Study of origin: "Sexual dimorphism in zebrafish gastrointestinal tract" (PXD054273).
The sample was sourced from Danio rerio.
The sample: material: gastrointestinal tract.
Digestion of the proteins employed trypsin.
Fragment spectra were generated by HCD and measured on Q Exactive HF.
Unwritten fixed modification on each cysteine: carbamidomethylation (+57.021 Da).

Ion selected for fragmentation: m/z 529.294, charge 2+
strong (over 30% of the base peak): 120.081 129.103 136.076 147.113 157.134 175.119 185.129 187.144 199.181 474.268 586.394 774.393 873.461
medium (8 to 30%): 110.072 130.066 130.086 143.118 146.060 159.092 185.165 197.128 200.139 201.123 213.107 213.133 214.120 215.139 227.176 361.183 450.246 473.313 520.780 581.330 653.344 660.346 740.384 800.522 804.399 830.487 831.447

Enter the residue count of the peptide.
Its length is 9 residues.

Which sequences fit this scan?
1. ALVNWIGER, probability 99%

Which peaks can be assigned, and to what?
157.134 [a2], 774.393 [y6], 185.129 [b2], 873.461 [y7], 175.119 [y1], 474.268 [y4], 361.183 [y3], 159.092 [imm. W], 660.346 [y5], 520.780 [precursor-NH3^2+]

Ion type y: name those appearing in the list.
y1, y3, y4, y5, y6 and y7.

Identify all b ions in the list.
b2.